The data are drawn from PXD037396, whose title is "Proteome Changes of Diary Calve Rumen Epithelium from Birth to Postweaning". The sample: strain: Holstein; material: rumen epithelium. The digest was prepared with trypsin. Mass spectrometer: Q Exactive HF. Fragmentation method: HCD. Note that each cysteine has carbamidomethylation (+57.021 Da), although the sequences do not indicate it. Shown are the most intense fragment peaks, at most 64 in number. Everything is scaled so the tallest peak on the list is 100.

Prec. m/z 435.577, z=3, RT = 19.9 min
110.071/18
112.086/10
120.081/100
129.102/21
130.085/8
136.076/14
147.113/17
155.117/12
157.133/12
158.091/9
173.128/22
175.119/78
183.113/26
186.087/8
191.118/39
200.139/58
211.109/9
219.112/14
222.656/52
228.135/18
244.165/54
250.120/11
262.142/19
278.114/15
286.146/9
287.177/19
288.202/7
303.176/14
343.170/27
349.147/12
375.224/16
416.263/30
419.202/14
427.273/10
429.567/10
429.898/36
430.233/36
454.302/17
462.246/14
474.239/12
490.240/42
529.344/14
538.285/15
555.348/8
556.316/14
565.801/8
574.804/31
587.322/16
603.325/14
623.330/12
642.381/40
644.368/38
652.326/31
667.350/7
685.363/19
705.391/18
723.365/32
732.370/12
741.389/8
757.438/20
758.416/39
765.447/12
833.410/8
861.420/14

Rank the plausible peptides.
RGEFIEEIRR
Chance of being right: 99%

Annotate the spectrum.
[(112.086, "imm R-NH3"), (120.081, "imm F"), (158.091, "y1-NH3+"), (175.119, "y1+"), (222.656, "y3++"), (287.177, "y4++"), (343.170, "b3+"), (427.273, "y3-NH3+"), (429.567, "prec-H2O+++"), (429.898, "prec-NH3+++"), (430.233, "prec-NH3+++ M+1"), (462.246, "a4+"), (490.240, "b4+"), (556.316, "y4-NH3+"), (565.801, "b9++"), (574.804, "y9++"), (603.325, "b5+"), (685.363, "y5-NH3+"), (732.370, "b6+"), (833.410, "a7+"), (861.420, "b7+")]
Likely co-fragmented peptide: FANYIDK/2 at m/z 435.72, with y1+ 147.113, b2+ 219.112, y2+ 262.142, y3+ 375.224, y4+ 538.285, y5+ 652.326, y6+ 723.365